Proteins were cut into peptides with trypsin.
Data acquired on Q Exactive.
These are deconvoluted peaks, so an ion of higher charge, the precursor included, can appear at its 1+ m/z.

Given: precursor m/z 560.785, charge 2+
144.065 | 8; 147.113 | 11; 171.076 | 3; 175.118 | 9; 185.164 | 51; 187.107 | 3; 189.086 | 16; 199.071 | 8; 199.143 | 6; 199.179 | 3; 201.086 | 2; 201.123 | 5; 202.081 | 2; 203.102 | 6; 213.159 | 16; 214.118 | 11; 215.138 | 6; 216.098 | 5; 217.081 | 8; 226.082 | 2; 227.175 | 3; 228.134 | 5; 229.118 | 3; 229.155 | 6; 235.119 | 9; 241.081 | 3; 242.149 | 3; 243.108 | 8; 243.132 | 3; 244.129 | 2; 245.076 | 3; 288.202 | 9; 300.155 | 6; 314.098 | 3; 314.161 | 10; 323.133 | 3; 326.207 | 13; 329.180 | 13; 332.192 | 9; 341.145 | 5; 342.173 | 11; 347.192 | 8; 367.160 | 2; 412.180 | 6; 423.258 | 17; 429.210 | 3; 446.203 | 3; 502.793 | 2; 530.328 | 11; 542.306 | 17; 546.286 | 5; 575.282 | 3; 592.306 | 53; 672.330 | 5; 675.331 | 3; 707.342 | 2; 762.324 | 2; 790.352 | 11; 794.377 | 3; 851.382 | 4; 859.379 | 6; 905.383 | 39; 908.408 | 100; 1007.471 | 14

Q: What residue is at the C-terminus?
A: K, that is, lysine.

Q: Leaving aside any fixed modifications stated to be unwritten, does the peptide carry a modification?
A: Modifications to report: none.

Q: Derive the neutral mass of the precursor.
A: A neutral mass of 1119.555 Da follows from (m/z − 1.00728) × 2.

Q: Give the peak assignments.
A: y1 = 147.11, y3 = 332.19, y5 = 592.31, y8 = 851.38, y9 = 908.41, y10 = 1007.47, b2 = 213.16, y5-17 = 575.28, a2 = 185.16, internal GGS = 202.08, internal VGG = 214.12, internal PYGQ = 446.20

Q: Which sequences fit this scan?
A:
* IVGGSDPYGQK - very high, 99%